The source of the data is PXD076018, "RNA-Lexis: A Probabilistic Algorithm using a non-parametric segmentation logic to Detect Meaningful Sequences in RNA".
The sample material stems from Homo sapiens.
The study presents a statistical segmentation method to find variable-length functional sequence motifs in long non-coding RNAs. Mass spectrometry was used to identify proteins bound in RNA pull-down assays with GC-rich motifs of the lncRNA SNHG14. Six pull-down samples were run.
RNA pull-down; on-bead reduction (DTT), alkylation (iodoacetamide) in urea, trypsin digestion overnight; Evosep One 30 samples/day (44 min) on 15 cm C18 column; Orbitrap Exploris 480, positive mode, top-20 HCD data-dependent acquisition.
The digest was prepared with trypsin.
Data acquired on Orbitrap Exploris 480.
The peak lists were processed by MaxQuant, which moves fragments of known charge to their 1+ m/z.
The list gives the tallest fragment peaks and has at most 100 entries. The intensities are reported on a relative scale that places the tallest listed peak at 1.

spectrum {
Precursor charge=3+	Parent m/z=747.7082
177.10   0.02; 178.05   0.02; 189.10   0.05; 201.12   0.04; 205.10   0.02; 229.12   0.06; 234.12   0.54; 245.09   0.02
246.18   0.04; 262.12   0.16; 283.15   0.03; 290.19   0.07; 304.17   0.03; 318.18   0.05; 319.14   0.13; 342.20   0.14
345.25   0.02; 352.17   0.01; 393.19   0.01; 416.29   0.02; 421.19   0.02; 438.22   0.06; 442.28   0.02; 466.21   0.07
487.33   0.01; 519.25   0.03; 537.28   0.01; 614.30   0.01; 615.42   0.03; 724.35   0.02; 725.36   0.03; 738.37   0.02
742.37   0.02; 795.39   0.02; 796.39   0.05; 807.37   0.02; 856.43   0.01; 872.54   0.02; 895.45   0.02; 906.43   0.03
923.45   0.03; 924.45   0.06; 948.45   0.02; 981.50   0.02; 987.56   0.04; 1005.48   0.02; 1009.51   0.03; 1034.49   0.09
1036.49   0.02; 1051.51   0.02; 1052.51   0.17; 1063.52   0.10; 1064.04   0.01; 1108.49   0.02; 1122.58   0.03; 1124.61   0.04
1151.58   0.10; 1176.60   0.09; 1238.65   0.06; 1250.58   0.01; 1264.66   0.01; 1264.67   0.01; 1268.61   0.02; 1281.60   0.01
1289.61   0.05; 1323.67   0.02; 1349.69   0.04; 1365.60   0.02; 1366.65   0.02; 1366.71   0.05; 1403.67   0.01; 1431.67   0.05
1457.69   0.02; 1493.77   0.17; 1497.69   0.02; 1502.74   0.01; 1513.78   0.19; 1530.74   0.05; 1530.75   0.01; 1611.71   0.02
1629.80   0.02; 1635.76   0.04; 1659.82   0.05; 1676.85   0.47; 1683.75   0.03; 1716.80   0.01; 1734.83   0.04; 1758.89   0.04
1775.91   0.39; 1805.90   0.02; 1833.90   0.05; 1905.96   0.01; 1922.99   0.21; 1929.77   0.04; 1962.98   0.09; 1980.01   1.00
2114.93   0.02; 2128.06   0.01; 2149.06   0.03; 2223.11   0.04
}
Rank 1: (cam)-GFGFVYFQNHDAADKAAVVK, probability 85%
Modified residues: carbamidomethylation on the N-terminus
Formula: C104H149N27O29
Error: +0.6 ppm
Bonds covered: 15 of 19
Organism: Homo sapiens
Interpreted peaks: 177.10 is internal FG-CO | 205.10 is internal FG | 234.12 is a2 | 246.18 is y2 | 262.12 is b2 | 304.17 is internal GFV | 319.14 is b3 | 345.25 is y3 | 352.17 is internal FGF | 416.29 is y4 | 438.22 is a4 | 466.21 is b4 | 487.33 is y5 | 615.42 is y6 | 981.50 is y18-H2O²⁺ | 987.56 is y10 | 1064.04 is y19²⁺ | 1124.61 is y11 | 1238.65 is y12 | 1349.69 is y13-NH3 | 1366.71 is y13 | 1513.78 is y14 | 1659.82 is y15-NH3 | 1676.85 is y15 | 1758.89 is y16-NH3 | 1775.91 is y16 | 1905.96 is y17-NH3 | 1922.99 is y17 | 1962.98 is y18-NH3 | 1980.01 is y18